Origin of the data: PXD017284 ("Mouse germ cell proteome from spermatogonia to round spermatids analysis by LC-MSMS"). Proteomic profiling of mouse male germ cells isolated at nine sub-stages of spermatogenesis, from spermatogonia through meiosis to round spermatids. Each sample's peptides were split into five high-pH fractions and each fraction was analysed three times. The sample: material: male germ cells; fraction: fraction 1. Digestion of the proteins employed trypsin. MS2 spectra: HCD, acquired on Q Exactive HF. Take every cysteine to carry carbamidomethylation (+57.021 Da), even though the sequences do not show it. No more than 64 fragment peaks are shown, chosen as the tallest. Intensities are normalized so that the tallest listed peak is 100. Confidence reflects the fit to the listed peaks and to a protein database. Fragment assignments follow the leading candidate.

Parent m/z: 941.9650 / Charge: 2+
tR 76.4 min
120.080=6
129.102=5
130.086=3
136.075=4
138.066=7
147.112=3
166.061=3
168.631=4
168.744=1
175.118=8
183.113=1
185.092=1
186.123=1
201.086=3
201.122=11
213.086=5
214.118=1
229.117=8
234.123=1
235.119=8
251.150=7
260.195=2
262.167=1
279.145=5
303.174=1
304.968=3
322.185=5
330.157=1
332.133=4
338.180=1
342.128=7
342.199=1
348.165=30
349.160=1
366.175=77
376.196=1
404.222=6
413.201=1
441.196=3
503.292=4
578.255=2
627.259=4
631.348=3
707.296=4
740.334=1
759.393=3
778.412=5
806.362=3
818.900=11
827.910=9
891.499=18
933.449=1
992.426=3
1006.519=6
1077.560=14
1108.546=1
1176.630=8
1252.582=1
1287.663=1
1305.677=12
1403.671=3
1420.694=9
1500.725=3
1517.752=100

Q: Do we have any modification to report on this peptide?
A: None to report.

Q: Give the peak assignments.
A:
m/z 1517.752: y_13
m/z 366.175: b_3
m/z 348.165: b_3-H2O
m/z 891.499: y_7
m/z 1077.560: y_9
m/z 1305.677: y_11
m/z 818.900: y_14-H2O++
m/z 201.122: a_2
m/z 1420.694: y_12
m/z 827.910: y_14++
m/z 235.119: internal HP
m/z 229.117: b_2
m/z 1176.630: y_10
m/z 175.118: y_1
m/z 251.150: internal LH
m/z 342.128: internal PDE
m/z 1006.519: y_8
m/z 404.222: y_3
m/z 120.080: imm F
m/z 778.412: y_6
m/z 213.086: internal PD
m/z 503.292: y_4
m/z 707.296: b_6
m/z 627.259: internal PDEVAD
m/z 631.348: y_5
m/z 806.362: b_7
m/z 441.196: internal PDEV
m/z 992.426: b_9
m/z 1500.725: y_13-NH3
m/z 1403.671: y_12-NH3
m/z 578.255: b_5
m/z 1287.663: y_11-H2O
m/z 303.174: y_2
m/z 933.449: precursor-NH3++
m/z 185.092: internal PD-CO
m/z 338.180: a_3
m/z 1252.582: b_11

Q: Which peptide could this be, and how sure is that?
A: DLHPDEVADLFQVTQR
Estimated probability: 99%

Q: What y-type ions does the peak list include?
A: y1, y2, y3, y4, y5, y6, y7, y8, y9, y10, y11, y12, y13 and y14.